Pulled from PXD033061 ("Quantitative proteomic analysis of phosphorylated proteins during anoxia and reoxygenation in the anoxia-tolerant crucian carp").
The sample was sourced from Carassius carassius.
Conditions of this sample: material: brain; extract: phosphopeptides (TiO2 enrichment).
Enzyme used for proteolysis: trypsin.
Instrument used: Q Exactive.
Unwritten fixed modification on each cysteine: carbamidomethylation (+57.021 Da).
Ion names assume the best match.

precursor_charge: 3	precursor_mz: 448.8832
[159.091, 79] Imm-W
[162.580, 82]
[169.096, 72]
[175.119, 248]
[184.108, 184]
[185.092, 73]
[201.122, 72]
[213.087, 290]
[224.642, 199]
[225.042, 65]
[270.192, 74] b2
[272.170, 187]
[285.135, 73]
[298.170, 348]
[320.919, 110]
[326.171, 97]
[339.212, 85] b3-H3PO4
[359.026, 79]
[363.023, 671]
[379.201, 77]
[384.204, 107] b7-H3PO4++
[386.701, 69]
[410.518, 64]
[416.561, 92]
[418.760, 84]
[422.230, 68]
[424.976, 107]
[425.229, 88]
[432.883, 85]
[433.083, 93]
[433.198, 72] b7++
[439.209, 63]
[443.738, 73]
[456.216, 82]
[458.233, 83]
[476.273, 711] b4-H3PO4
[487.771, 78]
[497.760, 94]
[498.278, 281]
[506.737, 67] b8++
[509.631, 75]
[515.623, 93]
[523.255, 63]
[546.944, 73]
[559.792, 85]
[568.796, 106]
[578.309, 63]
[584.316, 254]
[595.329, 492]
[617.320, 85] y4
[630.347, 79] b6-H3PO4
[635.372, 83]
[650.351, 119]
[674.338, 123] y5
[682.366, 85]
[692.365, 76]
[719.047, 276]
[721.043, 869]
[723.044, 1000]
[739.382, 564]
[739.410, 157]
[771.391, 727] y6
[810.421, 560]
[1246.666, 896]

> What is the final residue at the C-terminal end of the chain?
Lysine, symbol K.

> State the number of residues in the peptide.
Its length is 10 residues.

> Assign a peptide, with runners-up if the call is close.
RLS(ph)HPGHFWK, probability 99%
Further peaks fit a co-eluting peptide: NPPDIAGSPSHVR (3+), giving y1 = 175.119, y4 = 498.278, y5 = 595.329, y6 = 682.366, y7 = 739.382, y8 = 810.421